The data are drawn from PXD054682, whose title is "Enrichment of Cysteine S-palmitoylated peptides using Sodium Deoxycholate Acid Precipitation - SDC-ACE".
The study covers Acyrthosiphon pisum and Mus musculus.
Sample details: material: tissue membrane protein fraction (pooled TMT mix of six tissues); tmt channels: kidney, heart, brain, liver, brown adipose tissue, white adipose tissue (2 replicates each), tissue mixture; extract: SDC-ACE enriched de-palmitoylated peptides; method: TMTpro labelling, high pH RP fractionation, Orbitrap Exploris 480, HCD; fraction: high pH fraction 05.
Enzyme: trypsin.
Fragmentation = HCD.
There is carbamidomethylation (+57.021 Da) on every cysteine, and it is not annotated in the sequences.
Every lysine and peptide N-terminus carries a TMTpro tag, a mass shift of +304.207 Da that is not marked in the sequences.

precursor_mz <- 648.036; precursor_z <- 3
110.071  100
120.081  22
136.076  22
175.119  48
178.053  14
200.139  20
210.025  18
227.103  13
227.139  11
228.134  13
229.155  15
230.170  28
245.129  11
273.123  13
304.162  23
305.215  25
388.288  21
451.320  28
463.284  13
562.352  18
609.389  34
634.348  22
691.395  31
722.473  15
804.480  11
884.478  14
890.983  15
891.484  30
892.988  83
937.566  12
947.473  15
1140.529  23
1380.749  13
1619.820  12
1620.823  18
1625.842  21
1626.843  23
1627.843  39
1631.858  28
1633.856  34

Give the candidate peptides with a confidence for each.
SAVELCLKEER
Estimated confidence: confident

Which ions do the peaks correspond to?
175.119: y1 | 691.395: b4 | 305.215: whole tag | 304.162: y2 | 562.352: b3 | 463.284: b2 | 1380.749: y8 | 804.480: b5

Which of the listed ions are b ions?
b2, b3, b4 and b5.

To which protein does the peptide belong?
Protein transport protein Sec31B (Sec31b, Q3TZ89, Mus musculus), residues 563 to 573.

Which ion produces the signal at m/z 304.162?
m/z: 304.162 | Ion: y2 | Description: the last 2 residues (ER), charge 1+